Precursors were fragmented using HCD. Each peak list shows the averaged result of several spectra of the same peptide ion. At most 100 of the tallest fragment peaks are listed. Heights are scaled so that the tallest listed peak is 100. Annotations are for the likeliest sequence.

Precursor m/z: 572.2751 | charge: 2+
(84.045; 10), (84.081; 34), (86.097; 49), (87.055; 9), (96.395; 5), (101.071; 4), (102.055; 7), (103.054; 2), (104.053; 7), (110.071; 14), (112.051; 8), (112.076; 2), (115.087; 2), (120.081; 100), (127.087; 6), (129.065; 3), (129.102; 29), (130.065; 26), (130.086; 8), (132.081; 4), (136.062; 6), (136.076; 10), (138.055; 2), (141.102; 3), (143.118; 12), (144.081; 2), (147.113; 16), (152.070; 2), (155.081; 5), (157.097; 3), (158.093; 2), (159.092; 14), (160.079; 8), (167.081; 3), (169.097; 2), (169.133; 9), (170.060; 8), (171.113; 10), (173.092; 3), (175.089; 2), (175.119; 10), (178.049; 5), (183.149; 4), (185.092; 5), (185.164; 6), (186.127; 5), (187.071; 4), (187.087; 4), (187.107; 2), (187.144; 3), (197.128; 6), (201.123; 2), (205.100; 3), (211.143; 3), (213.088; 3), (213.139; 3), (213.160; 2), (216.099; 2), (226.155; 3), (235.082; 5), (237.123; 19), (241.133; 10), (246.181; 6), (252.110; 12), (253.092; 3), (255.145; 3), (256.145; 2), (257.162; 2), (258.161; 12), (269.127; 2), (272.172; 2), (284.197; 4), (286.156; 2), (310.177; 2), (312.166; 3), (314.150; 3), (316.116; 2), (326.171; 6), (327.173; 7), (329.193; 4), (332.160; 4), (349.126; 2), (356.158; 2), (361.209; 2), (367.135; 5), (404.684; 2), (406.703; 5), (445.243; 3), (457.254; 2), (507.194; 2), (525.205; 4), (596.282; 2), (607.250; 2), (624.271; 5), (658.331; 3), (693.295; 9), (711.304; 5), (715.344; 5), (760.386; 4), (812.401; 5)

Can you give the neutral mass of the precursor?
The value is 1142.536 Da, the product of (m/z − 1.00728) and 2.

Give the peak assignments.
87.055 a1, 110.071 immonium H, 120.081 immonium F, 235.082 b2-NH3, 237.123 y2, 252.110 b2, 349.126 b3-H2O, 356.158 b7²⁺, 367.135 b3, 404.684 b8²⁺, 507.194 b5-H2O, 525.205 b5, 596.282 a6, 607.250 b6-NH3, 624.271 b6, 693.295 b7-H2O, 711.304 b7

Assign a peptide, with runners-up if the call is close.
NHDTGVSPVFA (0.99)